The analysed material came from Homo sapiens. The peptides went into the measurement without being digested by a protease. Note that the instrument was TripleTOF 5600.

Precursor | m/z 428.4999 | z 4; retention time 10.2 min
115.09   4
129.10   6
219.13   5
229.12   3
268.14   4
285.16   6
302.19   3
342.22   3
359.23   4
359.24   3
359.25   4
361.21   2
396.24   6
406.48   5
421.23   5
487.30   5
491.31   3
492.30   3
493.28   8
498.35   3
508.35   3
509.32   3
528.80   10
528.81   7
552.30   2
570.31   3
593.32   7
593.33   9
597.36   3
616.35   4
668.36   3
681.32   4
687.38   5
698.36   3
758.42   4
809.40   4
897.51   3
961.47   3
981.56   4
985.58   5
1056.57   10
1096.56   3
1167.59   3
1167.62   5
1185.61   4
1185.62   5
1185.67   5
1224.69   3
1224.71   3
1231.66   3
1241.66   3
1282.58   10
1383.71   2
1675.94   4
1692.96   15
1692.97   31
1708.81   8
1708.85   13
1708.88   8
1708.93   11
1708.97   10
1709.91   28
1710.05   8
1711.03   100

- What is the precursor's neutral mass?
  1709.970 Da, calculated as (m/z − 1.00728) × 4.

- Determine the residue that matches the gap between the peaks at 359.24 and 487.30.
  Peak-to-peak difference 128.06; matches glutamine (Q), residue mass 128.06.

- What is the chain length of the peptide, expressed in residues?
  The peptide has 15 residues.

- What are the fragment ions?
  219.13 → b5³⁺
229.12 → y2-NH3
268.14 → b2-NH3
285.16 → b2
342.22 → b9³⁺
359.24 → y3
396.24 → b3-NH3
487.30 → y4
493.28 → y9²⁺
508.35 → b4-H2O
509.32 → b4-NH3
528.80 → y10²⁺
593.32 → y11²⁺
616.35 → y5
668.36 → b12-NH3²⁺
687.38 → y6
758.42 → y7
897.51 → y8-NH3
985.58 → y9
1056.57 → y10
1167.62 → y11-H2O
1185.62 → y11
1224.69 → b11

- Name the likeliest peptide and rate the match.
  QRKLEAARAAEQLRA
Estimated probability: 99%
Other candidates: none in contention

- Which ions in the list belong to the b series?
  b2, b5, b9 and b11.

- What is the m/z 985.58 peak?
  The peak at m/z 985.58 is assigned to y9, which represents the last 9 residues (ARAAEQLRA), charge 1+.

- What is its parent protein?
  HLA class I histocompatibility antigen, C alpha chain (HLA-C, P10321), residues 168 to 182.

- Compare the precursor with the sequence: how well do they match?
  Calculated m/z: 428.4985; error: +3.3 ppm.